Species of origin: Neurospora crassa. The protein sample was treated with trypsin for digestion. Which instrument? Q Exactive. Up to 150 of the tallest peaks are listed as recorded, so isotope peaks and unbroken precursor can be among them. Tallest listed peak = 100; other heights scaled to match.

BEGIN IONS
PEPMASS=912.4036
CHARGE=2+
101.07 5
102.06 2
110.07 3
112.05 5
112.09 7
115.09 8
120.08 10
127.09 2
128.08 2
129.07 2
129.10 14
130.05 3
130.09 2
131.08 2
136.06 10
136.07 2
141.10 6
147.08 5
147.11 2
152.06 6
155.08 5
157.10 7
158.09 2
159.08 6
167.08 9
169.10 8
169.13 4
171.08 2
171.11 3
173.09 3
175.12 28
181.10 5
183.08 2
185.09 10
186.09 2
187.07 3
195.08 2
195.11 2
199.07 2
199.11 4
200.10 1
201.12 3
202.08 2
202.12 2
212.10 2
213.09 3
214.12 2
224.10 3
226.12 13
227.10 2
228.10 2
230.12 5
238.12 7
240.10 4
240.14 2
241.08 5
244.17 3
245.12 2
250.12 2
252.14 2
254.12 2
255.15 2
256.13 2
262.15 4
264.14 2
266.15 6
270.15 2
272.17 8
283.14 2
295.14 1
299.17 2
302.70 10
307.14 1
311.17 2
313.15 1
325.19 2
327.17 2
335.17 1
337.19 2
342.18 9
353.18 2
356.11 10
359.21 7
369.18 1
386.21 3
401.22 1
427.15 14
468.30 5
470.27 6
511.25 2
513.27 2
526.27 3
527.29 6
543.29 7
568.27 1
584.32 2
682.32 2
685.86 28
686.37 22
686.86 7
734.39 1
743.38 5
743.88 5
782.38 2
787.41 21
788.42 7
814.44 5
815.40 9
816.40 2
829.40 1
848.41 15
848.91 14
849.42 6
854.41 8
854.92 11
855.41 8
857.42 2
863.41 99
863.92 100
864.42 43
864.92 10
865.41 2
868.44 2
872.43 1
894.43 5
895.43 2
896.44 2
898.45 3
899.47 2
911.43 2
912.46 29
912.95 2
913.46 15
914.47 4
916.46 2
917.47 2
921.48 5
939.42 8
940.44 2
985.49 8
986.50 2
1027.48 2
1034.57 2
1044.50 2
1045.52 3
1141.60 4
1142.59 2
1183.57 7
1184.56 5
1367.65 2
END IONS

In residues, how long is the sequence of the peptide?
The peptide has 15 residues.

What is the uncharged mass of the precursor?
1822.793 Da, where the mass equals 2 times (m/z − 1.00728).

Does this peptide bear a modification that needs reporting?
Yes, this peptide carries acetylation on the N-terminus and phosphorylation on S1.

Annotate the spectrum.
y1 +R (175.12), y2 +S (262.15), y3 +P (359.21), y5 +PS (543.29), y7 +PF (787.41), y8 +E (916.46), y12++ (685.86), y13++ +D (743.38), y1-NH3 (158.09), y2-NH3 (245.12), y3-NH3 (342.18), y5-NH3 (526.27), y8-H2O (898.45), y9-NH3 (1027.48), y10-NH3 (1183.57), b2-H3PO4 (241.08), b3-H3PO4 (356.11), b4-H3PO4 (427.15), b6-H3PO4 (682.32), b8-H3PO4 (939.42), b12-H3PO4 (1367.65), precursor-H3PO4++ (863.41), internal PS-CO (157.10), internal DA-CO (159.08), internal PS-H2O (167.08), internal AV (171.11), internal PS (185.09), internal DA (187.07), internal EP-CO (199.11), internal EP (227.10), internal PSPS (369.18), imm Q (101.07), imm E (102.06), imm R-NH3 (112.09), imm F (120.08), y12++ isotope (686.37), y13++ isotope (743.88), y7 isotope (788.42), precursor-H3PO4++ isotope (863.92), precursor-H3PO4++ 2nd isotope (864.42), precursor-H3PO4++ 3rd isotope (864.92), y8 isotope (917.47)

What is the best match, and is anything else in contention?
(ac)-S(ph)EDAVRQEPFPSPSR (99%)

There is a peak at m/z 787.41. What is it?
m/z 787.41 is due to y7, that is, the last 7 residues (PFPSPSR), charge 1+.

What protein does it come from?
Uncharacterized protein (NCU03807, Q1K7G5), residues 2 to 16.

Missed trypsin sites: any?
1 skipped, after R6.